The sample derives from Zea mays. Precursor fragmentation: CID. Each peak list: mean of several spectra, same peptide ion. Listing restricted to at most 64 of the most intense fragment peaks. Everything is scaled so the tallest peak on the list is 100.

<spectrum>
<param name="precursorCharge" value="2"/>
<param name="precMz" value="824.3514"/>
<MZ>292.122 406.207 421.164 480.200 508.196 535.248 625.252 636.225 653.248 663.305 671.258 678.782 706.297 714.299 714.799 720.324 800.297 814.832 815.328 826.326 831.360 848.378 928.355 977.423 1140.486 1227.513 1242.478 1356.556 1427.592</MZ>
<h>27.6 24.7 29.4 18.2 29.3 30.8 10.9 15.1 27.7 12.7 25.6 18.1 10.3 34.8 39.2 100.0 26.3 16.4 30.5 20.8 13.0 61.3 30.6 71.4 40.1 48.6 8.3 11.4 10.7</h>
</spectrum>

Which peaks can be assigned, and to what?
292.122 [b3]; 406.207 [y3]; 421.164 [b4]; 480.200 [a5]; 508.196 [b5]; 535.248 [y4]; 653.248 [b6-18]; 663.305 [y5]; 671.258 [b6]; 678.782 [y11^2]; 714.299 [y12^2]; 714.799 [y12^2 iso1]; 720.324 [y6]; 800.297 [b7]; 815.328 [p-18^2]; 831.360 [y7-17]; 848.378 [y7]; 928.355 [b8]; 977.423 [y8]; 1140.486 [y9]; 1227.513 [y10]; 1242.478 [b11]; 1356.556 [y11]; 1427.592 [y12]

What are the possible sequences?
GYAESYEQGQEMQK
Reliability: 0.99

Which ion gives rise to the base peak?
What appears at m/z 720.324 is y6, namely the last 6 residues (GQEMQK), charge 1+.